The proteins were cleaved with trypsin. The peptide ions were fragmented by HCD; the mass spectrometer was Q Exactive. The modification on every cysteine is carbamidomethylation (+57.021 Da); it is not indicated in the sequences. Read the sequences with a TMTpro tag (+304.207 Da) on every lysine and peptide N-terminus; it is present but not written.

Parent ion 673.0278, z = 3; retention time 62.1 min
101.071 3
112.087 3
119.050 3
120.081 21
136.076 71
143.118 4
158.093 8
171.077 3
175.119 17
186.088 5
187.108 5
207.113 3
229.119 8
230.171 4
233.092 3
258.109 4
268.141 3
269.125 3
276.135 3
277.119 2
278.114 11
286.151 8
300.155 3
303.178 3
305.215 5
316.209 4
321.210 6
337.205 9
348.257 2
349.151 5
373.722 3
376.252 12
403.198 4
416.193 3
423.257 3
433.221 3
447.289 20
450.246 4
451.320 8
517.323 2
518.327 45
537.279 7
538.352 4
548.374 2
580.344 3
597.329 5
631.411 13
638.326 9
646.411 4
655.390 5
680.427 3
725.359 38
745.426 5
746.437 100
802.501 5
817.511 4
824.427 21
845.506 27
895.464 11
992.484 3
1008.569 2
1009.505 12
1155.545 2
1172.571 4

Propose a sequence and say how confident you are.
- AAALDVYNAVSTSFQR (prob. 0.99)

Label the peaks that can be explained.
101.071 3 immonium Q
112.087 3 immonium R-NH3
119.050 3 ?
120.081 21 immonium F
136.076 71 immonium Y
143.118 4 ?
158.093 8 y1-NH3
171.077 3 ?
175.119 17 y1
186.088 5 internal NA
187.108 5 internal VS
207.113 3 ?
229.119 8 internal LD
230.171 4 ?
233.092 3 ?
258.109 4 ?
268.141 3 ?
269.125 3 ?
276.135 3 internal FQ
277.119 2 ?
278.114 11 internal YN
286.151 8 y2-NH3
300.155 3 internal ALD
303.178 3 y2
305.215 5 whole tag
316.209 4 ?
321.210 6 ?
337.205 9 ?
348.257 2 a1
349.151 5 internal YNA
373.722 3 ?
376.252 12 b1
403.198 4 ?
416.193 3 ?
423.257 3 ?
433.221 3 y3-NH3
447.289 20 b2
450.246 4 y3
451.320 8 ?
517.323 2 ?
518.327 45 b3
537.279 7 y4
538.352 4 ?
548.374 2 ?
580.344 3 ?
597.329 5 ?
631.411 13 b4
638.326 9 y5
646.411 4 ?
655.390 5 ?
680.427 3 ?
725.359 38 y6
745.426 5 ?
746.437 100 b5
802.501 5 ?
817.511 4 a6
824.427 21 y7
845.506 27 b6
895.464 11 y8
992.484 3 y9-NH3
1008.569 2 b7
1009.505 12 y9
1155.545 2 y10-NH3
1172.571 4 y10

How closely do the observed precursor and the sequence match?
The mass error is +0.7 ppm, as the calculated m/z is 673.0273.